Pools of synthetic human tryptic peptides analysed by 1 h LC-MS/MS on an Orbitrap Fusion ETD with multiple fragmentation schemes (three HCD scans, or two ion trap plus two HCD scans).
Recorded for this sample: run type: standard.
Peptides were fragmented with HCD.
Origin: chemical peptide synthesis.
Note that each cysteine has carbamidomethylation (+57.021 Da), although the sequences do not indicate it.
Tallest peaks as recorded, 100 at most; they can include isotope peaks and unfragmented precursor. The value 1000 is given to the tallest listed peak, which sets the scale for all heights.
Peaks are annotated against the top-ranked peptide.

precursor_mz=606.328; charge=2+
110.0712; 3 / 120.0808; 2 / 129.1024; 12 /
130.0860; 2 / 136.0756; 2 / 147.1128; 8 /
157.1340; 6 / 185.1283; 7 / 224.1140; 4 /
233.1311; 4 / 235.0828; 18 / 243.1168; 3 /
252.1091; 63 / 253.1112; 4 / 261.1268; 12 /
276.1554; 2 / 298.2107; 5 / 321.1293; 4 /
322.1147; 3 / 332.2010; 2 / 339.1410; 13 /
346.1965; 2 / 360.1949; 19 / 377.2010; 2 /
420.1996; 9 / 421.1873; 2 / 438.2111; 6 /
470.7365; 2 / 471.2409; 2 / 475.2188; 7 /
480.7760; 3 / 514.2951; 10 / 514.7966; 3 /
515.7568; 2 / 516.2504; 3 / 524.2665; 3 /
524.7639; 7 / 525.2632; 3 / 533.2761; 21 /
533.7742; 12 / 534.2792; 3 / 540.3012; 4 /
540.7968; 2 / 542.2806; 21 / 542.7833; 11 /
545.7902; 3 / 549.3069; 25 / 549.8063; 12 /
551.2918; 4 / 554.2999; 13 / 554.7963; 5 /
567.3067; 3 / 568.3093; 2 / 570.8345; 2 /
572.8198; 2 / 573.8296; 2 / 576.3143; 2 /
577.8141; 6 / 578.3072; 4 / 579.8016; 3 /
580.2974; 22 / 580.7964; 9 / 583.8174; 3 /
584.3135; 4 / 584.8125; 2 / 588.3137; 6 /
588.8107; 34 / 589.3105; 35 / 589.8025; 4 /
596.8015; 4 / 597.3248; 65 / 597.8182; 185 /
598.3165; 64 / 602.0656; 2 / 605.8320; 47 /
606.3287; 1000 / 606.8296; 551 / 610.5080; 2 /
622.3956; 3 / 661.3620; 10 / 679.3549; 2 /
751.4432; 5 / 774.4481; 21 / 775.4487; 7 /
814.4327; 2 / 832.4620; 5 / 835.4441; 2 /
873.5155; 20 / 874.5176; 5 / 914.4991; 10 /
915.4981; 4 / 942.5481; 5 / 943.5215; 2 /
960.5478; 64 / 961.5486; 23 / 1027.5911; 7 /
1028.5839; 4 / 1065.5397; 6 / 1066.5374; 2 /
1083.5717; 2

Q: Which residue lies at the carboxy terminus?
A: Lysine, i.e. K.

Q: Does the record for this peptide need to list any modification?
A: The answer is no.

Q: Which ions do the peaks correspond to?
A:
606.3287: precursor++
606.8296: precursor++ iso1
597.8182: precursor-NH3++
597.3248: precursor-H2O++
960.5478: y8
598.3165: precursor-NH3++ iso1
252.1091: b2
549.3069: y9++
961.5486: y8 iso1
533.2761: b9++
774.4481: y6
873.5155: y7
235.0828: b2-NH3
339.1410: b3
129.1024: y1-H2O
549.8063: y9++ iso1
533.7742: b9++ iso1
661.3620: y5
420.1996: b4-H2O
147.1128: y1
524.7639: b9-NH3++
775.4487: y6 iso1
1065.5397: b9
438.2111: b4
874.5176: y7 iso1
321.1293: b3-H2O
551.2918: b5
224.1140: a2
540.3012: y9-H2O++
253.1112: b2 iso1
322.1147: b3-NH3
534.2792: b9++ iso2
524.2665: b9-H2O++
525.2632: b9-NH3++ iso1
480.7760: y8++
110.0712: imm(H)
1066.5374: b9 iso1
943.5215: y8-NH3
130.0860: y1-NH3
679.3549: b6
421.1873: b4-NH3
276.1554: y2
377.2010: y3

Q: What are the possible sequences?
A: NHSVLQRTEK - confident, 99%

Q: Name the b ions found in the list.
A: b2, b3, b4, b5, b6 and b9.

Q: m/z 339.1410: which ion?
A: At m/z 339.1410: b3, corresponding to the first 3 residues (NHS), charge 1+.

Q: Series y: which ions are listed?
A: y1, y2, y3, y5, y6, y7, y8 and y9.